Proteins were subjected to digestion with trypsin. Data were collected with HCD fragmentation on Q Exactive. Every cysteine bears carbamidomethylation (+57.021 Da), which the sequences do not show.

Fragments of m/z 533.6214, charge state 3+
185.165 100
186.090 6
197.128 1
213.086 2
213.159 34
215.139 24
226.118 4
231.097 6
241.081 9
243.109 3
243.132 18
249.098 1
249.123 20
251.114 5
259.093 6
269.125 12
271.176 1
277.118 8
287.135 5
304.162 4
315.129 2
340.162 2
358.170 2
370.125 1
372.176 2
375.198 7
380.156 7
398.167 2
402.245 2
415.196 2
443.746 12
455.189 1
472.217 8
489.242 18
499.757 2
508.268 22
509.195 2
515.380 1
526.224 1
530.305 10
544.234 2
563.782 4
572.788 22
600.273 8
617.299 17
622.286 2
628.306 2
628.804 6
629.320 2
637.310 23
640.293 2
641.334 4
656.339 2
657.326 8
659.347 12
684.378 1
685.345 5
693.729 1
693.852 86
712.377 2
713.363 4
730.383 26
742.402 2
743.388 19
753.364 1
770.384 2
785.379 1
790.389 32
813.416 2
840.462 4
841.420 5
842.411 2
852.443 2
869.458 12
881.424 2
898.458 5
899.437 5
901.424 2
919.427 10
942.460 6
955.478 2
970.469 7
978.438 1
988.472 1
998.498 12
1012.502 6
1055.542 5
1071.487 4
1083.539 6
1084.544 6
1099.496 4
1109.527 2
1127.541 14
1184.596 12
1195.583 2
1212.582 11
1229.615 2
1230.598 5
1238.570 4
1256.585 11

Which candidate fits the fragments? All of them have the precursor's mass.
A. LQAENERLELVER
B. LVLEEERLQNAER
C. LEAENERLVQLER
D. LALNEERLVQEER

Answer: B

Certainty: very strong
Matched peaks: 185.165 is a2 | 693.852 is y11 2+ | 213.159 is b2 | 730.383 is y6 | 215.139 is int(LE-CO) | 637.310 is y10 2+ | 508.268 is y8 2+ | 572.788 is y9 2+ | 743.388 is y12 2+ | 489.242 is y4 | 243.132 is int(LE) | 617.299 is y5 | 1127.541 is y9-NH3 | 998.498 is y8-NH3 | 443.746 is y7 2+ | 1256.585 is y10-NH3 | 241.081 is int(EE-H2O) | 600.273 is y5-NH3 | 472.217 is y4-NH3 | 375.198 is y3 | 231.097 is int(EE-CO) | 259.093 is int(EE) | 287.135 is y2-NH3 | 685.345 is y11-NH3 2+ | 563.782 is y9-H2O 2+ | 304.162 is y2 | 243.109 is int(QN) | 712.377 is y6-H2O | 315.129 is int(NAE) | 628.306 is y10-H2O 2+ | 852.443 is b7-NH3 | 415.196 is int(EER) | 499.757 is y8-NH3 2+ | 358.170 is y3-NH3 | 372.176 is int(LEE) | 544.234 is int(EEER)
Likely also present: FEMEQNLR (2+), giving 277.118 is b2 | 402.245 is y3 | 530.305 is y4 | 659.347 is y5 | 790.389 is y6 | 919.427 is y7